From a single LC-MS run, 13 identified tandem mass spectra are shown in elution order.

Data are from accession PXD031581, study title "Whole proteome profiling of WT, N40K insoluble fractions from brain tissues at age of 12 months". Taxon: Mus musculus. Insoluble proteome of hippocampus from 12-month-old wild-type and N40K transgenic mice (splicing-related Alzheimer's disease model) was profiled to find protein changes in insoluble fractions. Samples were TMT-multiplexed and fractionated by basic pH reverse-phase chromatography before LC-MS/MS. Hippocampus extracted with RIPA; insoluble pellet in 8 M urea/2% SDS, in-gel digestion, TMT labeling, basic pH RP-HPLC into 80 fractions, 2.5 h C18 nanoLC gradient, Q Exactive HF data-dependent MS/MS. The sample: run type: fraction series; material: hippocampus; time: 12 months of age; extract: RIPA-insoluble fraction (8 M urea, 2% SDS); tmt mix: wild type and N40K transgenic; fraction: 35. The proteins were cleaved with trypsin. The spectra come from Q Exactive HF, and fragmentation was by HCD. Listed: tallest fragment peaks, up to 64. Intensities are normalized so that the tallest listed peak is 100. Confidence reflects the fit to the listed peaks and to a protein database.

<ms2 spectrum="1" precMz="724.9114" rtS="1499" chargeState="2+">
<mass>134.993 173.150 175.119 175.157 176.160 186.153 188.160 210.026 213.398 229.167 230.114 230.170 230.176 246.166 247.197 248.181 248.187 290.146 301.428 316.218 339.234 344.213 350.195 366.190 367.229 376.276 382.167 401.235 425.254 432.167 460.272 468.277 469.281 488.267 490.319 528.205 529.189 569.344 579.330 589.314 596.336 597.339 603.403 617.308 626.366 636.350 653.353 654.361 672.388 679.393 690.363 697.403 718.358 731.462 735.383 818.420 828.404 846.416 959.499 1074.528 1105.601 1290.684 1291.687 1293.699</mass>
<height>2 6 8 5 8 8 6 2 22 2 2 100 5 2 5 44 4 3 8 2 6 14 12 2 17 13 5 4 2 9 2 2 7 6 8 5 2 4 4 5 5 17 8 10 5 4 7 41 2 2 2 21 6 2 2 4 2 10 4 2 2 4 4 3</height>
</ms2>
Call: (tmt)-NGSETQLNK(tmt) [0.99]
Backbone bonds with an ion: 8 of 8 | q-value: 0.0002
Fragment assignments: 230.170 (whole tag), 344.213 (b1), 376.276 (y1), 617.308 (b4), 846.416 (b6), 603.403 (y3), 490.319 (y2), 718.358 (b5), 488.267 (b3), 589.314 (a4), 401.235 (b2), 818.420 (a6), 959.499 (b7), 316.218 (a1), 460.272 (a3), 731.462 (y4), 828.404 (b6-H2O), 1105.601 (y8), 690.363 (a5)

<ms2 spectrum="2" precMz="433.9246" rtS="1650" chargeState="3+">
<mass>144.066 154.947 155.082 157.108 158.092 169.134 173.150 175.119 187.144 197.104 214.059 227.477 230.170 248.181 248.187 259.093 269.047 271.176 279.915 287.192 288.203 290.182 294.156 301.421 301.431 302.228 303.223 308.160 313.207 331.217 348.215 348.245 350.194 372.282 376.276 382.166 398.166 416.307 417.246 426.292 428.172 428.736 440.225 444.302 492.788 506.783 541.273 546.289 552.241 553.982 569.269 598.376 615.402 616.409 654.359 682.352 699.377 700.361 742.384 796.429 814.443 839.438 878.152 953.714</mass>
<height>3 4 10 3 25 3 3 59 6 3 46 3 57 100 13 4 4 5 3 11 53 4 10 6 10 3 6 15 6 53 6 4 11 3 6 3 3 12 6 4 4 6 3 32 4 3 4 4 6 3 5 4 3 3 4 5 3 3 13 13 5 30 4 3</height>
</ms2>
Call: (tmt)-TIPGREELR [0.99]
Backbone bonds with an ion: 7 of 8 | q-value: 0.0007
Fragment assignments: 175.119 (y1), 230.170 (whole tag), 288.203 (y2), 331.217 (b1), 444.302 (b2), 839.438 (y7-NH3), 158.092 (y1-NH3), 742.384 (y6-NH3), 416.307 (a2), 155.082 (internal PG), 428.736 (y7(2+)), 417.246 (y3), 303.223 (a1), 569.269 (internal PGREE), 271.176 (y2-NH3), 682.352 (internal PGREEL), 426.292 (b2-H2O), 546.289 (y4), 259.093 (internal EE), 598.376 (b4), 506.783 (b7(2+)), 157.108 (y1-H2O), 440.225 (internal PGRE)

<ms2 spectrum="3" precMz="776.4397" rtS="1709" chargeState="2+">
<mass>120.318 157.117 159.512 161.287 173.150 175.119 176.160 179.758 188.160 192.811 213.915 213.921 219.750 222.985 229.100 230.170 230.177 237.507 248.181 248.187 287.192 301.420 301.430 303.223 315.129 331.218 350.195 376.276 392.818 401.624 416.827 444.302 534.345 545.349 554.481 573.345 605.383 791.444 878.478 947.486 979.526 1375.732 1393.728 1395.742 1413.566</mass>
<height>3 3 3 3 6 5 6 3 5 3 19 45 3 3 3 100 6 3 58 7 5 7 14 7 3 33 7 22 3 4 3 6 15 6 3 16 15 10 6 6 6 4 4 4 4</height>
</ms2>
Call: (tmt)-TLETSGEAGTK(tmt) [0.99]
Backbone bonds with an ion: 8 of 10 | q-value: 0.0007
Fragment assignments: 230.170 (whole tag), 331.218 (b1), 376.276 (y1), 573.345 (b3), 534.345 (y3), 605.383 (y4), 791.444 (y6), 303.223 (a1), 947.486 (b7), 979.526 (y8), 444.302 (b2), 878.478 (y7), 545.349 (a3), 315.129 (internal GEAG)

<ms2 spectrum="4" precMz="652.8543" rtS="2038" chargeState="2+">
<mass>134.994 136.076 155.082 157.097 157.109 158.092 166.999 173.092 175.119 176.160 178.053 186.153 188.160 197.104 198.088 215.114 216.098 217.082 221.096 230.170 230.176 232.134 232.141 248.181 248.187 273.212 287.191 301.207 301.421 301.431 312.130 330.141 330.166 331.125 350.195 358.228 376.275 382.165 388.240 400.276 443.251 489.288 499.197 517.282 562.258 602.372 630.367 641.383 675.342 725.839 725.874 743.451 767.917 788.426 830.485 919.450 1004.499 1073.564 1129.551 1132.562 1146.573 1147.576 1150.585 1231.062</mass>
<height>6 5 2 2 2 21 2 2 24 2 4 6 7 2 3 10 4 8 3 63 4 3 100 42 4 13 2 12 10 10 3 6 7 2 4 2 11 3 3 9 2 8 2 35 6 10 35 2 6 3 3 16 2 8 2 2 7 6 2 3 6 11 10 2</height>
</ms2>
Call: (tmt)-ASELLSQDGR [0.99]
Backbone bonds with an ion: 8 of 9 | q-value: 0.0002
Fragment assignments: 232.141 (y2), 230.170 (whole tag), 517.282 (b3), 630.367 (b4), 175.119 (y1), 158.092 (y1-NH3), 743.451 (b5), 273.212 (a1), 301.207 (b1), 215.114 (y2-NH3), 602.372 (a4), 489.288 (a3), 217.082 (internal SE), 788.426 (y7), 1004.499 (y9), 330.166 (internal SEL), 1073.564 (b8), 562.258 (y5), 675.342 (y6), 330.141 (y3-NH3), 216.098 (internal SQ), 388.240 (b2), 198.088 (internal SQ-H2O), 157.109 (y1-H2O), 443.251 (internal SELL), 331.125 (internal SQD), 830.485 (b6)

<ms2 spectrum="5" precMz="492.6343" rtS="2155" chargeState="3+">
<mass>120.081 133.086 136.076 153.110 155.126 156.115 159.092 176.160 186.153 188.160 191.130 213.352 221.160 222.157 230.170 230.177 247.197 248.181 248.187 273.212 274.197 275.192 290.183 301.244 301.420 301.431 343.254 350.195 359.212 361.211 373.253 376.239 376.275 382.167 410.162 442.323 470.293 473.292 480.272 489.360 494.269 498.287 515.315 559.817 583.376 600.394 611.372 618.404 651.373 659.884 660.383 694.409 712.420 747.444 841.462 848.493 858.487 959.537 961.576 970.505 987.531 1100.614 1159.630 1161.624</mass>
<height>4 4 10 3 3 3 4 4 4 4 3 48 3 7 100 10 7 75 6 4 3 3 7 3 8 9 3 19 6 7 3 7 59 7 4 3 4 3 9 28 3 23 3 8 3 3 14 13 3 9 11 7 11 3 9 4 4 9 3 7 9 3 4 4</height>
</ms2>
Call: (tmt)-ERLTEELK(tmt) [0.99]
Backbone bonds with an ion: 7 of 7 | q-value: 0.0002
Fragment assignments: 230.170 (whole tag), 376.275 (y1), 489.360 (y2), 498.287 (b2-NH3), 611.372 (b3-NH3), 618.404 (y3), 712.420 (b4-NH3), 841.462 (b5-NH3), 987.531 (b6), 959.537 (a6), 970.505 (b6-NH3), 359.212 (b1), 848.493 (y5), 858.487 (b5), 747.444 (y4), 600.394 (y3-H2O), 494.269 (b6(2+)), 961.576 (y6), 1100.614 (b7), 515.315 (b2)

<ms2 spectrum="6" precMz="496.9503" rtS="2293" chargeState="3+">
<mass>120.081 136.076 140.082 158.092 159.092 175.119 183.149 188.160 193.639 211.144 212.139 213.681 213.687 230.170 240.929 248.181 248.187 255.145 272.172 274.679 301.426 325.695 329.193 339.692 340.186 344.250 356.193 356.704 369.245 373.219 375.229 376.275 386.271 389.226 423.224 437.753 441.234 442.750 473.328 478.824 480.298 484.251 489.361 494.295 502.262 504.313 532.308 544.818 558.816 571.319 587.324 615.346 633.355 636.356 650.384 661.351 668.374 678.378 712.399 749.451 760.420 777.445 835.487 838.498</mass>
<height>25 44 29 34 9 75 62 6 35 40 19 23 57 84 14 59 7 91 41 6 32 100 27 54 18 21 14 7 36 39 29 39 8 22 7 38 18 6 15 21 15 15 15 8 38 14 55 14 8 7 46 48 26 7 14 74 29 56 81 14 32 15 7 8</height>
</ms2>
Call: (tmt)-RYEVPLETPR [0.99]
Backbone bonds with an ion: 8 of 9 | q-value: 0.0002
Fragment assignments: 255.145 (y2-NH3), 230.170 (whole tag), 712.399 (y6), 175.119 (y1), 661.351 (b3-NH3), 183.149 (internal PL-CO), 678.378 (b3), 532.308 (b2-NH3), 339.692 (b3(2+)), 615.346 (y5), 136.076 (Imm-Y), 272.172 (y2), 211.144 (internal PL), 373.219 (y3), 437.753 (b5(2+)), 502.262 (y4), 193.639 (b1(2+)), 158.092 (y1-NH3), 760.420 (b4-NH3), 389.226 (b4(2+)), 340.186 (internal PLE), 441.234 (internal PLET), 484.251 (y4-H2O), 777.445 (b4), 356.193 (y3-NH3), 650.384 (a3), 749.451 (a4), 558.816 (b7(2+)), 494.295 (b6(2+)), 386.271 (b1), 356.704 (y6(2+))

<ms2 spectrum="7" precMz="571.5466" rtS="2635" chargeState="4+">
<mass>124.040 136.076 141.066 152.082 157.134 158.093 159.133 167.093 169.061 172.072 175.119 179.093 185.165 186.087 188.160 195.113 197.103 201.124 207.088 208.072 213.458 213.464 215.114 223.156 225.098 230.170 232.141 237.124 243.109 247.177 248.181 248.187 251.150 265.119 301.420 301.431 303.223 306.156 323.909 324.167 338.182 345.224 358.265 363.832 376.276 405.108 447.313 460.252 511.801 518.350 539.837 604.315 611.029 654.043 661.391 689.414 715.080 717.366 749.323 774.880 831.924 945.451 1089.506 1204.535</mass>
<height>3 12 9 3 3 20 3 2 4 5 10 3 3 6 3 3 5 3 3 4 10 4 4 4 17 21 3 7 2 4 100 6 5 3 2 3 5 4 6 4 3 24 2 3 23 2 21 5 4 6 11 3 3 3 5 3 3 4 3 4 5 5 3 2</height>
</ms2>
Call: (tmt)-NALVSHLDGTTPVC(cam)EDIGR [0.90]
Backbone bonds with an ion: 6 of 18 | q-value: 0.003
Fragment assignments: 345.224 (y3), 230.170 (whole tag), 158.093 (y1-NH3), 175.119 (y1), 945.451 (y8), 460.252 (y4), 215.114 (y2-NH3), 749.323 (y6), 232.141 (y2)

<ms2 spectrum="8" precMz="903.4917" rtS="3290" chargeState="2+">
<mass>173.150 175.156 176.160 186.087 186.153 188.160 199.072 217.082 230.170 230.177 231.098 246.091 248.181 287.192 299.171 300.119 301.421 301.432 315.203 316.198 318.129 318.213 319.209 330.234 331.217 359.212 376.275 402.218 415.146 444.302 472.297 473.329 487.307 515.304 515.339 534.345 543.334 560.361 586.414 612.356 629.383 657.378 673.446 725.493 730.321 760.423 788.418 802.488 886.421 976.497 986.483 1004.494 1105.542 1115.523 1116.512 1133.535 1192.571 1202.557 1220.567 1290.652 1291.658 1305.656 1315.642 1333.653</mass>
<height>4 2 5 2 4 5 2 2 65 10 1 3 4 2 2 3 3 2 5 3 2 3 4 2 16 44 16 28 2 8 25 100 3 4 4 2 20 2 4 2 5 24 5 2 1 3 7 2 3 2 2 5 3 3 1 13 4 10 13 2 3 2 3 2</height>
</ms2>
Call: (tmt)-ELANMDTESIPK(tmt) [0.99]
Backbone bonds with an ion: 10 of 11 | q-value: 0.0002
Fragment assignments: 473.329 (y2), 230.170 (whole tag), 359.212 (b1), 472.297 (b2), 657.378 (b4), 543.334 (b3), 331.217 (a1), 376.275 (y1), 1220.567 (b9), 1133.535 (b8), 1202.557 (b9-H2O), 444.302 (a2), 788.418 (b5), 1004.494 (b7), 673.446 (y4), 629.383 (a4), 586.414 (y3), 515.339 (a3), 1192.571 (a9), 1115.523 (b8-H2O), 760.423 (a5), 1105.542 (a8), 886.421 (b6-NH3), 300.119 (internal TES-H2O), 246.091 (internal NM), 1315.642 (b10-H2O), 1333.653 (b10), 986.483 (b7-H2O), 217.082 (internal DT), 186.087 (internal AN), 1305.656 (a10), 802.488 (y5), 976.497 (a7), 299.171 (internal LAN), 199.072 (internal DT-H2O), 318.129 (internal TES), 1116.512 (b8-NH3), 231.098 (internal TE)

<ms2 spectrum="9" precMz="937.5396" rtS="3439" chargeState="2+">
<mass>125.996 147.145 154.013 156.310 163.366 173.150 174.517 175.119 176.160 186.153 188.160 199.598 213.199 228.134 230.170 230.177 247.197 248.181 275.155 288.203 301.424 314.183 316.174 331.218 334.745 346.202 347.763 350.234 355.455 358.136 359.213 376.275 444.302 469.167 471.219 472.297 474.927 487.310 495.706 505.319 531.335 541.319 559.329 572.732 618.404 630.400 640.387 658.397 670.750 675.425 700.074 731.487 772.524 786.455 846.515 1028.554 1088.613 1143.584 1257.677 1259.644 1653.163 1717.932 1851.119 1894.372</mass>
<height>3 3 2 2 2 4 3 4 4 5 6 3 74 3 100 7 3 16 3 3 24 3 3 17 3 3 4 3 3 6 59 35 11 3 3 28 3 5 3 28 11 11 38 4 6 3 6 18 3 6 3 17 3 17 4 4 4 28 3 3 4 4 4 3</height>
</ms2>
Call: (tmt)-ELSVQNQDLIEK(tmt) [0.99]
Backbone bonds with an ion: 10 of 11 | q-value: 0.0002
Fragment assignments: 230.170 (whole tag), 359.213 (b1), 559.329 (b3), 376.275 (y1), 1143.584 (b8), 472.297 (b2), 505.319 (y2), 658.397 (b4), 331.218 (a1), 731.487 (y4), 786.455 (b5), 541.319 (b3-H2O), 531.335 (a3), 444.302 (a2), 640.387 (b4-H2O), 358.136 (internal NQD), 618.404 (y3), 487.310 (y2-H2O), 1088.613 (y7), 846.515 (y5), 1028.554 (b7), 630.400 (a4), 228.134 (internal VQ), 471.219 (internal NQDL)

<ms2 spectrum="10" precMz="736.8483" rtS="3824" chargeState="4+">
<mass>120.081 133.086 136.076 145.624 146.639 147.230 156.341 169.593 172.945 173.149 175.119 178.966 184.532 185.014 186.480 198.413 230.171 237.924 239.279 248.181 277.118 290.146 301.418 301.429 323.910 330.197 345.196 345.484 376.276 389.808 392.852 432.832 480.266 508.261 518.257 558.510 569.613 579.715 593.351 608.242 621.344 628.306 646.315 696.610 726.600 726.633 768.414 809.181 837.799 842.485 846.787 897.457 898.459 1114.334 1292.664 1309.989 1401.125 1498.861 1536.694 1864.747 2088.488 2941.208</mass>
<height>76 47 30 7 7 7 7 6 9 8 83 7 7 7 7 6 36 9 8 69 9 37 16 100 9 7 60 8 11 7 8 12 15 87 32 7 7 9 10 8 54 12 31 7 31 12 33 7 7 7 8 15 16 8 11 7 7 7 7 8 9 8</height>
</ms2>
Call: (tmt)-DYIFEVM(ox)DC(cam)SM(ox)PLIGEHQVEDR [0.90]
Backbone bonds with an ion: 10 of 21 | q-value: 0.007
Fragment assignments: 508.261 (b2), 175.119 (y1), 120.081 (Imm-F), 345.196 (b1), 621.344 (b3), 290.146 (y2), 230.171 (whole tag), 768.414 (b4), 518.257 (y4), 646.315 (y5), 136.076 (Imm-Y), 898.459 (b5 isotope), 480.266 (a2), 897.457 (b5), 628.306 (y5-H2O), 1292.664 (y11), 593.351 (a3), 277.118 (internal FE)

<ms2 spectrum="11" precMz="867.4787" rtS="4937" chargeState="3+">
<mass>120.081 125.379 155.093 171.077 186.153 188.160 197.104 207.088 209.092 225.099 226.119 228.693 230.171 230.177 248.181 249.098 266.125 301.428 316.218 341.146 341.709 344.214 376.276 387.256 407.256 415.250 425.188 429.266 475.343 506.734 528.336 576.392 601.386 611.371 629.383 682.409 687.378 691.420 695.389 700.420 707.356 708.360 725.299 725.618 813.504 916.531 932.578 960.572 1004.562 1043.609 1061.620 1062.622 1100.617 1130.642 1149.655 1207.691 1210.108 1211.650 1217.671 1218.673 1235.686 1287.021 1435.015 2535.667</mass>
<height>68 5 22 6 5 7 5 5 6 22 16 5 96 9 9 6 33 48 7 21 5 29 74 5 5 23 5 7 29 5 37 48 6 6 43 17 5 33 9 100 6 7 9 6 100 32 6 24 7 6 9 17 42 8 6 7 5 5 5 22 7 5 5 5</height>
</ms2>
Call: (tmt)-NALTALFTSSHQPSPQDTVK(tmt) [0.99]
Backbone bonds with an ion: 15 of 19 | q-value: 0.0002
Fragment assignments: 700.420 (b5), 813.504 (b6), 230.171 (whole tag), 376.276 (y1), 120.081 (Imm-F), 576.392 (y3), 629.383 (b4), 1100.617 (y8), 528.336 (b3), 266.125 (internal HQ), 691.420 (y4), 916.531 (y6), 475.343 (y2), 344.214 (b1), 960.572 (b7), 415.250 (b2), 225.099 (internal SH), 341.146 (internal PQD), 682.409 (b5-H2O), 226.119 (internal QP), 1061.620 (b8), 1130.642 (b9-H2O), 1207.691 (a10), 316.218 (a1), 1235.686 (b10), 932.578 (a7), 601.386 (a4), 1043.609 (b8-H2O), 611.371 (b4-H2O), 1211.650 (y9-NH3), 387.256 (a2), 1217.671 (b10-H2O), 197.104 (internal SH-CO), 207.088 (internal SH-H2O)

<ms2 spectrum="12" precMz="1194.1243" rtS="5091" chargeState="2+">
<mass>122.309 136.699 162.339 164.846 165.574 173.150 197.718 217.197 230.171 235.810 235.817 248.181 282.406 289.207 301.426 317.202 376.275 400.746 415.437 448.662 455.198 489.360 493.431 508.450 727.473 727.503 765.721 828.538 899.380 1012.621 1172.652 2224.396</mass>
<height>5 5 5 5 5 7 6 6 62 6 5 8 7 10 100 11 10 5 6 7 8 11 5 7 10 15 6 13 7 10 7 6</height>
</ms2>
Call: (tmt)-SPPEMLESDC(cam)PSPLELK(tmt) [0.90]
Backbone bonds with an ion: 6 of 16 | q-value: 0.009
Fragment assignments: 230.171 (whole tag), 828.538 (y5), 489.360 (y2), 317.202 (b1), 1012.621 (y7), 289.207 (a1), 376.275 (y1), 1172.652 (y8)

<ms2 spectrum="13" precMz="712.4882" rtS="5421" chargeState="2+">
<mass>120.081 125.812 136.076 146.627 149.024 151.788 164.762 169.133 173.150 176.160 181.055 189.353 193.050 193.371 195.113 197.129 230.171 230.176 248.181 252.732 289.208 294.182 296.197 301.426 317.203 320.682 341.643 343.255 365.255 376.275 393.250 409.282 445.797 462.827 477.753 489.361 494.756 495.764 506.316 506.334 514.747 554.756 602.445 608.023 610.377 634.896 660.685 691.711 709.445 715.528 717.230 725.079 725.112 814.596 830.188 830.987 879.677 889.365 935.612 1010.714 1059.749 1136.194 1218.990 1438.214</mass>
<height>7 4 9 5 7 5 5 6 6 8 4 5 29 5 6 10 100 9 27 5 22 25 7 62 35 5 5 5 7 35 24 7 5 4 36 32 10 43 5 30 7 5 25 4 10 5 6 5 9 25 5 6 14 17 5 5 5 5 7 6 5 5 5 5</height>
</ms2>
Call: (tmt)-SPPVVLILK(tmt) [0.99]
Backbone bonds with an ion: 7 of 8 | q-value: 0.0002
Fragment assignments: 230.171 (whole tag), 376.275 (y1), 317.203 (b1), 489.361 (y2), 506.334 (internal PPVVL), 715.528 (y4), 294.182 (internal PPV), 602.445 (y3), 393.250 (internal PPVV), 289.208 (a1), 814.596 (y5), 610.377 (b4), 709.445 (b5), 296.197 (internal PVV), 409.282 (internal PVVL), 935.612 (b7), 1010.714 (y7)